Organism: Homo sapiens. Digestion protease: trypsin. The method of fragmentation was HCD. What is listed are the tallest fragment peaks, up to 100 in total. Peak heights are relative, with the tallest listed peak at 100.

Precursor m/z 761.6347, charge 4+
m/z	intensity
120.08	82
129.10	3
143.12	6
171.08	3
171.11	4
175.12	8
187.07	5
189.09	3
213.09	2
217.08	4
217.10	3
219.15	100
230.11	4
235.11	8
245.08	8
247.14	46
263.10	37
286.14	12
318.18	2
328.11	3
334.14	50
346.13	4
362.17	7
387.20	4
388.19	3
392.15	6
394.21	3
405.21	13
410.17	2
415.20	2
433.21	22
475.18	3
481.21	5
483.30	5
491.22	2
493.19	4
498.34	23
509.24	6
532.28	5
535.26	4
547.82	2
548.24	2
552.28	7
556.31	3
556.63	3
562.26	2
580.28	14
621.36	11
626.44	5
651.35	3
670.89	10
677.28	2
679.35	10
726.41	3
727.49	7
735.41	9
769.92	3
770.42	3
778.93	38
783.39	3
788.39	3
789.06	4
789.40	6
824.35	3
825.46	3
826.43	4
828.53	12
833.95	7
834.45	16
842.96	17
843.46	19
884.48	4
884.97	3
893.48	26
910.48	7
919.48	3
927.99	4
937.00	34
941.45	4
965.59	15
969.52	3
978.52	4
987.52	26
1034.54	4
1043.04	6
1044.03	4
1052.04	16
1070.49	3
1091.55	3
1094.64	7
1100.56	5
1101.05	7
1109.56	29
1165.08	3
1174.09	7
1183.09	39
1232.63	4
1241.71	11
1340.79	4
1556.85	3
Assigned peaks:
175.12  y1+ +R
498.34  y4+ +PIL
626.44  y5+ +K
828.53  y7+ +TT
965.59  y8+ +H
483.30  y8++
1094.64  y9+ +E
547.82  y9++
1241.71  y10+ +F
621.36  y10++
1340.79  y11+ +V
670.89  y11++
735.41  y12++ +E
1556.85  y13+ +S
778.93  y13++
842.96  y14++ +Q
893.48  y15++ +T
937.00  y16++ +S
987.52  y17++ +T
1052.04  y18++ +E
1109.56  y19++ +D
1183.09  y20++ +F
789.06  y20+++
1232.63  y21++ +V
247.14  b2+ +FV
394.21  b3+ +F
509.24  b4+ +D
580.28  b5+ +A
679.35  b6+ +V
941.45  b8+ +FD
1070.49  b9+ +E
726.41  y12-H2O++
769.92  y13-H2O++
770.42  y13-NH3++
833.95  y14-H2O++
834.45  y14-NH3++
884.48  y15-H2O++
884.97  y15-NH3++
927.99  y16-H2O++
978.52  y17-H2O++
1043.04  y18-H2O++
1100.56  y19-H2O++
1101.05  y19-NH3++
1174.09  y20-H2O++
562.26  b5-H2O+
219.15  a2+
552.28  a5+
651.35  a6+
143.12  internal-AV-CO
171.08  internal-TS-H2O
171.11  internal-AV
187.07  internal-DA
189.09  internal-TS
230.11  internal-TQ
235.11  internal-FD-CO
245.08  internal-DE
263.10  internal-FD
286.14  internal-DAV
318.18  internal-AVF
328.11  internal-DET-H2O
334.14  internal-FDA
346.13  internal-DET
362.17  internal-VFD
392.15  internal-FDE
433.21  internal-VFDA
493.19  internal-FDET
120.08  imm. F
789.40  y20+++ isotope
843.46  y14++ isotope
Call: FVFDAVFDETSTQSEVFEHTTKPILR
Reliability: very high, 99%
Modifications: none
Precursor error: +4.0 ppm